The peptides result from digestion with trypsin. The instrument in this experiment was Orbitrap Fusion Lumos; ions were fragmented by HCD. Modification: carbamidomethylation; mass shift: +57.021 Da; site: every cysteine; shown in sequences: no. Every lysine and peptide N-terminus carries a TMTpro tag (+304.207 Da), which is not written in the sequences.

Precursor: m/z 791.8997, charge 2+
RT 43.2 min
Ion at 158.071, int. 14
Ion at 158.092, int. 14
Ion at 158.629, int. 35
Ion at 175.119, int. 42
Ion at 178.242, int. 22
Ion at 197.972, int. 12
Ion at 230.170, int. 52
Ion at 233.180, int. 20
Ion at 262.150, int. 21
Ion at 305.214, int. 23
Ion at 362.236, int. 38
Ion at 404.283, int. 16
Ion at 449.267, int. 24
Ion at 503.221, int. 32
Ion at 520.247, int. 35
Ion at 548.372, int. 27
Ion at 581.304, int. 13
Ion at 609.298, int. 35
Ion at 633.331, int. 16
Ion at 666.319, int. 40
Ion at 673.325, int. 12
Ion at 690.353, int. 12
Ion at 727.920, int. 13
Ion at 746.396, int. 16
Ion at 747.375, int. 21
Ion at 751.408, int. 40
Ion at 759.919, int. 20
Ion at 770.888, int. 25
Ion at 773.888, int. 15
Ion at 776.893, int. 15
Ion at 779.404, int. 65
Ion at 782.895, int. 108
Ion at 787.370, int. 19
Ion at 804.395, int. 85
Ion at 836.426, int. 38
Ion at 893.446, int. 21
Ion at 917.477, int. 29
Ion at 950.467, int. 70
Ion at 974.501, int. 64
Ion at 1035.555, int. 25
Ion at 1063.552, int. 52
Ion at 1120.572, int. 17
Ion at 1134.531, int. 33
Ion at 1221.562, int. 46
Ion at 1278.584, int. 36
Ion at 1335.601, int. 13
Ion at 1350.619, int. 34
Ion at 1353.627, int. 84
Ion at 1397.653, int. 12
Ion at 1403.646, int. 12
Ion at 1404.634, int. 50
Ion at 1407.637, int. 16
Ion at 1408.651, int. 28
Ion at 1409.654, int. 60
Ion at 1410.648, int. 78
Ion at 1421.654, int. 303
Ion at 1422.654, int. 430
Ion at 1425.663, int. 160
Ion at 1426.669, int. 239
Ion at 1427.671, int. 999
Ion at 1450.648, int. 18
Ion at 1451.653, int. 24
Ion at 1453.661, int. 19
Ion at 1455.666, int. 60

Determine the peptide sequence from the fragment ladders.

The uncharged mass of the precursor at m/z 791.8997 (2+) is 1581.785 Da.

Beginning at water plus a proton (19.018), read the y ions from the C-terminus:
y1 175.119: +156.101 = R
y2 262.150: +87.031 = S
y ion 520.247: +258.097 = tentatively E + E
y ion 633.331: +113.084 = L/I
y ion 690.353: +57.022 = G
y ion 747.375: +57.022 = G
y ion 804.395: +57.020 = G
y ion 917.477: +113.082 = L/I
y ion 974.501: +57.024 = G
y ion 1134.531: +160.030 = C(+57.02)
y ion 1221.562: +87.031 = S
Mass difference, last y ion to MH+: 361.23 = G with the terminal +304.21

b series from the N-terminal end, starting value H+ (1.007):
b1 362.236: +361.229 = G with the terminal +304.21
b2 449.267: +87.031 = S
b3 609.298: +160.031 = C(+57.02)
b4 666.319: +57.021 = G
b5 779.404: +113.085 = L/I
b6 836.426: +57.022 = G
b7 893.446: +57.020 = G
b8 950.467: +57.021 = G
b9 1063.552: +113.085 = L/I
b10 1120.572: +57.020 = G

Across the two ladders, b 1120.572 to the complement of y 262.150: 201.08 = a gap that could be N + S

Putting the steps together: GSCGLGGGLG<201.08>SR. This is not a full sequence. Leu and Ile weigh the same, so both are written L.

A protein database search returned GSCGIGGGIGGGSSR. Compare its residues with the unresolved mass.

201.08 Da is GGS, whose residues add up to 201.075.
Calculated mass 1581.785 Da; observed 1581.785 Da.

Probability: 0.99
Ion assignments:
175.119 → y1
262.150 → y2
520.247 → y6
633.331 → y7
690.353 → y8
747.375 → y9
804.395 → y10
917.477 → y11
974.501 → y12
1134.531 → y13
1221.562 → y14
362.236 → b1
449.267 → b2
609.298 → b3
666.319 → b4
779.404 → b5
836.426 → b6
893.446 → b7
950.467 → b8
1063.552 → b9
1120.572 → b10
158.092 → y1-NH3
503.221 → y6-NH3
673.325 → y8-NH3
787.370 → y10-NH3
581.304 → a3
751.408 → a5
1035.555 → a9
782.895 → p-H2O^2
305.214 → tag ion